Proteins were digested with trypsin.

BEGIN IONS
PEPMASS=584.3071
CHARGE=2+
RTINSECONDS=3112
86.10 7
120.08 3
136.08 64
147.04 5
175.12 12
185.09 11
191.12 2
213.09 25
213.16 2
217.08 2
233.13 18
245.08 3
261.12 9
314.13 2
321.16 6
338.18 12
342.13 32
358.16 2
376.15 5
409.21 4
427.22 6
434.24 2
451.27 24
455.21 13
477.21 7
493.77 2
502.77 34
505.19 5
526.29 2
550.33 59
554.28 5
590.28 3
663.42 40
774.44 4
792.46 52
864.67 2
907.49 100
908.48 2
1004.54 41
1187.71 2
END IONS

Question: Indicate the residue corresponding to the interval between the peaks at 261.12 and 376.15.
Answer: The gap comes to 115.03. The residue that fits is aspartate (D), residue mass 115.03.

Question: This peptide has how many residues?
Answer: 9 amino acid residues.

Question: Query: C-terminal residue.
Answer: Arginine, written R.

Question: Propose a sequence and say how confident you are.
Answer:
* YPDEIVLYR | confident, 99%

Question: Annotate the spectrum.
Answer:
907.49 y7
136.08 immonium Y
550.33 y4
792.46 y6
1004.54 y8
663.42 y5
502.77 y8(2+)
342.13 PDE internal
213.09 PD internal
451.27 y3
233.13 a2
455.21 PDEI internal
175.12 y1
338.18 y2
185.09 PD-CO internal
261.12 b2
86.10 immonium L/I
321.16 y2-NH3
505.19 b4
554.28 PDEIV internal
376.15 b3
774.44 y6-H2O
245.08 DE internal
358.16 DEI internal
213.16 IV internal
434.24 y3-NH3
493.77 y8-H2O(2+)
217.08 DE-CO internal